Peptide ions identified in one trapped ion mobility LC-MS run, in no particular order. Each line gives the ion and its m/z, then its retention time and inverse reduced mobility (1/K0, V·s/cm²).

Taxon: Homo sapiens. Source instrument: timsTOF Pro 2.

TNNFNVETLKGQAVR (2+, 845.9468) RT 34.2 min; 1/K0 = 1.060
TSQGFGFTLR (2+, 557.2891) RT 46.5 min; 1/K0 = 0.852
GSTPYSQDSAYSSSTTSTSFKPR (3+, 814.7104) RT 30.9 min; 1/K0 = 0.999
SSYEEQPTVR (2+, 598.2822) RT 14.2 min; 1/K0 = 0.856
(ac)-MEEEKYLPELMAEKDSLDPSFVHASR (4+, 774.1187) RT 70.7 min; 1/K0 = 0.950
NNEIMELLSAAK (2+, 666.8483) RT 68.2 min; 1/K0 = 0.926
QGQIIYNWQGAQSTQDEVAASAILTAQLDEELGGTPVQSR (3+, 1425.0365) RT 103.8 min; 1/K0 = 1.146
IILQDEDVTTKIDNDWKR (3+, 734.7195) RT 49.3 min; 1/K0 = 0.953
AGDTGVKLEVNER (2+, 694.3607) RT 20.6 min; 1/K0 = 0.993
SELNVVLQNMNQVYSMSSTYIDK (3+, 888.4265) RT 90.3 min; 1/K0 = 0.945
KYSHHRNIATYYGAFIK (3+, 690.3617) RT 42.8 min; 1/K0 = 0.915
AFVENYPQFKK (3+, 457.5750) RT 32.9 min; 1/K0 = 0.697
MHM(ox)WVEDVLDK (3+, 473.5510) RT 50.0 min; 1/K0 = 0.709
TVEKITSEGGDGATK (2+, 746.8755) RT 9.5 min; 1/K0 = 0.970
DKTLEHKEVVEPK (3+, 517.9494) RT 8.9 min; 1/K0 = 0.768
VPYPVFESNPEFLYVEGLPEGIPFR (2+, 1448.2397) RT 101.0 min; 1/K0 = 1.365
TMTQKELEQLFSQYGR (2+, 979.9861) RT 61.8 min; 1/K0 = 1.126
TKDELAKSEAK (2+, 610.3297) RT 0.8 min; 1/K0 = 0.869
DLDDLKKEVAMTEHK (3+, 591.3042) RT 38.0 min; 1/K0 = 0.857
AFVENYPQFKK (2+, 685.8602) RT 33.0 min; 1/K0 = 0.932
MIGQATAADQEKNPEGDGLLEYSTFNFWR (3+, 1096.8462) RT 77.4 min; 1/K0 = 1.006
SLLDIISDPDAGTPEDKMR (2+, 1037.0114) RT 64.4 min; 1/K0 = 1.146
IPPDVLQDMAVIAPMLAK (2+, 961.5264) RT 95.8 min; 1/K0 = 1.106
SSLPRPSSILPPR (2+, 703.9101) RT 40.4 min; 1/K0 = 0.971
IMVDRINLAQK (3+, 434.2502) RT 35.2 min; 1/K0 = 0.733
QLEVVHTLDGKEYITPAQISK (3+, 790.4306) RT 50.5 min; 1/K0 = 0.950
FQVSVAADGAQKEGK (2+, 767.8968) RT 22.9 min; 1/K0 = 1.074
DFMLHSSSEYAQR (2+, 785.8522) RT 33.5 min; 1/K0 = 0.996
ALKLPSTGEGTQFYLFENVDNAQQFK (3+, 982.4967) RT 70.8 min; 1/K0 = 0.992
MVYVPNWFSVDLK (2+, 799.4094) RT 80.9 min; 1/K0 = 0.984
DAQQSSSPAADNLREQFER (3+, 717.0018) RT 35.9 min; 1/K0 = 0.849
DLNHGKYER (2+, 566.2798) RT 3.6 min; 1/K0 = 0.870
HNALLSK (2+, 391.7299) RT 4.3 min; 1/K0 = 0.739
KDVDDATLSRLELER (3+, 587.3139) RT 39.3 min; 1/K0 = 0.859
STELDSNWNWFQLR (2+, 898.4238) RT 75.8 min; 1/K0 = 1.026
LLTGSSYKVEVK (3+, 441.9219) RT 28.8 min; 1/K0 = 0.749
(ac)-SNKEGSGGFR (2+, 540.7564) RT 7.4 min; 1/K0 = 0.828
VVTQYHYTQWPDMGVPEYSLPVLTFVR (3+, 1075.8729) RT 93.7 min; 1/K0 = 1.009
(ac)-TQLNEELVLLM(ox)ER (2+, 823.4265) RT 82.6 min; 1/K0 = 1.027
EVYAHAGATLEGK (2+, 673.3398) RT 17.7 min; 1/K0 = 0.944
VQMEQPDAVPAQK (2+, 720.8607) RT 25.3 min; 1/K0 = 0.944
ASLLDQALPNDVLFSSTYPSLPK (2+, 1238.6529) RT 87.3 min; 1/K0 = 1.260
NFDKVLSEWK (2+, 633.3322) RT 47.8 min; 1/K0 = 0.935
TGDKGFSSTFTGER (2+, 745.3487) RT 22.6 min; 1/K0 = 0.941
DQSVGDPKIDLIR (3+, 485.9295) RT 43.1 min; 1/K0 = 0.764
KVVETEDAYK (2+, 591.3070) RT 9.1 min; 1/K0 = 0.891
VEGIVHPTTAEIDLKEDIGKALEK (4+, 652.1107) RT 59.0 min; 1/K0 = 0.882
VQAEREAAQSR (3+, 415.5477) RT 3.7 min; 1/K0 = 0.682
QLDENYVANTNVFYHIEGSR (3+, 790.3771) RT 57.3 min; 1/K0 = 0.916
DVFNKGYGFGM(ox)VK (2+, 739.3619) RT 41.4 min; 1/K0 = 0.976
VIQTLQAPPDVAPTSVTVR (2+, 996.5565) RT 55.1 min; 1/K0 = 1.118
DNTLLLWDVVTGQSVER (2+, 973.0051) RT 90.7 min; 1/K0 = 1.115
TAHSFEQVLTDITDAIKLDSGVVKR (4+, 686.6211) RT 103.8 min; 1/K0 = 0.874
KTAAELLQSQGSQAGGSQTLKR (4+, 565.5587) RT 25.8 min; 1/K0 = 0.833
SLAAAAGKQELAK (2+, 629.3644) RT 14.1 min; 1/K0 = 0.978
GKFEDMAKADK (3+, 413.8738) RT 10.7 min; 1/K0 = 0.719
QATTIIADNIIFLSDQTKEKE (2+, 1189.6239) RT 66.4 min; 1/K0 = 1.289
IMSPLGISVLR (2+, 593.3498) RT 61.5 min; 1/K0 = 0.877
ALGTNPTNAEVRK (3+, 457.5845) RT 12.0 min; 1/K0 = 0.738
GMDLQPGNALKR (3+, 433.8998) RT 28.4 min; 1/K0 = 0.736
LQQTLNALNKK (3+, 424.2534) RT 16.2 min; 1/K0 = 0.713
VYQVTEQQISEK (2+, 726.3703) RT 27.0 min; 1/K0 = 0.973
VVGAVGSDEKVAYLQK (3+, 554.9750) RT 32.4 min; 1/K0 = 0.836
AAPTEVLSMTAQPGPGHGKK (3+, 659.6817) RT 29.8 min; 1/K0 = 0.845
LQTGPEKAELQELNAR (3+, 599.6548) RT 34.4 min; 1/K0 = 0.856
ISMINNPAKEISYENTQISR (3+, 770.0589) RT 49.0 min; 1/K0 = 0.919
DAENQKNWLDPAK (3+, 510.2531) RT 29.8 min; 1/K0 = 0.804
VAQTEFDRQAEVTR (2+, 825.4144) RT 20.6 min; 1/K0 = 1.044